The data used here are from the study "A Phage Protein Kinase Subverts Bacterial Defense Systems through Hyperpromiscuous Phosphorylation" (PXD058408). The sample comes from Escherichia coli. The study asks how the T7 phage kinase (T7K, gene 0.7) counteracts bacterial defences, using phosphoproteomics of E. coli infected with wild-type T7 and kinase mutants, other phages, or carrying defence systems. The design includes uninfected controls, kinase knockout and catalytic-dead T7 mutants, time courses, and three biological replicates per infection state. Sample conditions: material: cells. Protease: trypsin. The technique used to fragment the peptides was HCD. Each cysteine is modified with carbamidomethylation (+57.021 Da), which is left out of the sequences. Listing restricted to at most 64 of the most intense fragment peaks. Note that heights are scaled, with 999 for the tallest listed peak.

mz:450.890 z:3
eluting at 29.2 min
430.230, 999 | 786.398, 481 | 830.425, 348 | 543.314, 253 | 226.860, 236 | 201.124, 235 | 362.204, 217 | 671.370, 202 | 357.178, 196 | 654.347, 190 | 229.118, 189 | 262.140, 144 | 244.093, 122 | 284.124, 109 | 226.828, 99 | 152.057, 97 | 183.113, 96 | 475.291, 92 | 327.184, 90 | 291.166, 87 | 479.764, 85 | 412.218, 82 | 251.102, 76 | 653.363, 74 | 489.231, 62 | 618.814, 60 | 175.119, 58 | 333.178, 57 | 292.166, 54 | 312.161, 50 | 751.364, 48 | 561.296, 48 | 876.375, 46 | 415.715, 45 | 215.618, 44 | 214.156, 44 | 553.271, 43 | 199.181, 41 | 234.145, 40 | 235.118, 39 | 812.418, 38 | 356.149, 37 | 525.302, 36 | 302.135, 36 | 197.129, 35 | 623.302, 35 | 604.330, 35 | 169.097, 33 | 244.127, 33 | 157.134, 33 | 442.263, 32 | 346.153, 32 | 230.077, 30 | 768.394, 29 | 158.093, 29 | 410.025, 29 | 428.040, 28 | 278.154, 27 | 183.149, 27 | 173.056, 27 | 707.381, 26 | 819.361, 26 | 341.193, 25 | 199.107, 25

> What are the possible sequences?
GGDYKPEEIAGSK - very strong

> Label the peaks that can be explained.
230.077  b3
234.145  y2
291.166  y3
362.204  y4
415.715  y8^2+
475.291  y5
479.764  y9^2+
561.296  y10^2+
604.330  y6
618.814  y11^2+
812.418  y8-H2O
830.425  y8
876.375  b8
Likely co-fragmented peptide: LDQLPADK (2+), giving b2 229.118, y2 262.140, y3 333.178, b3 357.178, y4 430.230, y5 543.314, y6 671.370, y7 786.398